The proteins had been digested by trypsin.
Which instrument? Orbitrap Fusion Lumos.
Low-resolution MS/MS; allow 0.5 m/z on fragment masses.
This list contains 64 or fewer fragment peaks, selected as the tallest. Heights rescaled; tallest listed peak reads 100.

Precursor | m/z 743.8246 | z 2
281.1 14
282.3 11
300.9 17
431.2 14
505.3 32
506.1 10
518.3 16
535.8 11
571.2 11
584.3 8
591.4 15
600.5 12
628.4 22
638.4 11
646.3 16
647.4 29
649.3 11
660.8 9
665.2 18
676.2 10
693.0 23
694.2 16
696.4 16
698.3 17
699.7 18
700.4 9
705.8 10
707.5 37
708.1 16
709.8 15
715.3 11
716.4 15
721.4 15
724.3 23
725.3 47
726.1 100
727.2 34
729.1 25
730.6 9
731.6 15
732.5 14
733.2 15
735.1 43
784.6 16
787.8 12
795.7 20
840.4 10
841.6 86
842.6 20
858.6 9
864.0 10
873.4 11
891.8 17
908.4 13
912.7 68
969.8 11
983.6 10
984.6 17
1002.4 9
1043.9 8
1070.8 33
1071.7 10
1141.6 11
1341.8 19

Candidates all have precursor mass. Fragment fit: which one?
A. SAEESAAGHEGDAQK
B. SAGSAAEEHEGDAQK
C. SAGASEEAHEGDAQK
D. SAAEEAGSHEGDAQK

Option A, SAEESAAGHEGDAQK.

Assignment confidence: firm, 99%
Identified fragments: y8 841.6; y9 912.7; p-H2O^2 735.1; y11 1070.8; y6 647.4; b7-H2O 628.4; y8 isotope 842.6; y13^2 665.2; y7 784.6; y5 518.3; b7 646.3; y12^2 600.5; b12 1141.6; b9 840.4; y11 isotope 1071.7; y10 983.6